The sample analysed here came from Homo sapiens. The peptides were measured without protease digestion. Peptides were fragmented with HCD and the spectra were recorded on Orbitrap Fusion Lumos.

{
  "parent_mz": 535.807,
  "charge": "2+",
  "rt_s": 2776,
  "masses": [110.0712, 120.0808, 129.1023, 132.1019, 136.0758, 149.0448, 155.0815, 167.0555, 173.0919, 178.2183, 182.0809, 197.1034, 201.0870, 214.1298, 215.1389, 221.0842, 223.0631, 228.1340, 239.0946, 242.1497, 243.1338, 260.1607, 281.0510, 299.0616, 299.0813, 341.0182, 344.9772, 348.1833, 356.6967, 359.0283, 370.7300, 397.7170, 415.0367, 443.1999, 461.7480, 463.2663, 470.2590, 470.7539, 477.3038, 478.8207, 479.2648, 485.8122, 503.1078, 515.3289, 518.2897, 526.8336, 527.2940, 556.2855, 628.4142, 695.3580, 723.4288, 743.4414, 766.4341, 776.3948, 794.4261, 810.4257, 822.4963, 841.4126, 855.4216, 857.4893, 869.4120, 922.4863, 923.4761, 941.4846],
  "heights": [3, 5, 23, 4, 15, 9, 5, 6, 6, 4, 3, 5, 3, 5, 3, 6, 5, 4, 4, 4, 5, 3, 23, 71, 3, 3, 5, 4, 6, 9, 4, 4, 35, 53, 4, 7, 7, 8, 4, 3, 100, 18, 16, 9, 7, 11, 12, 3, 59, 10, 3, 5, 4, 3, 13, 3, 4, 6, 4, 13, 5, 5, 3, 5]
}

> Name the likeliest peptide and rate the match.
1. GRNDIRVQL | 99%

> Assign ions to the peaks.
- 132.1019: y(1)
- 260.1607: y(2)
- 515.3289: y(4)
- 628.4142: y(5)
- 743.4414: y(6)
- 857.4893: y(7)
- 214.1298: b(2)
- 443.1999: b(4)
- 556.2855: b(5)
- 356.6967: b(6)(2+)
- 470.2590: b(8)(2+)
- 242.1497: y(2)-H2O
- 243.1338: y(2)-NH3
- 197.1034: b(2)-NH3
- 695.3580: b(6)-NH3
- 348.1833: b(6)-NH3(2+)
- 794.4261: b(7)-NH3
- 397.7170: b(7)-NH3(2+)
- 922.4863: b(8)-NH3
- 461.7480: b(8)-NH3(2+)
- 527.2940: precursor-NH3(2+)

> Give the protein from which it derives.
Protein adenylyltransferase SelO, mitochondrial (SELENOO, Q9BVL4), residues 275 to 283.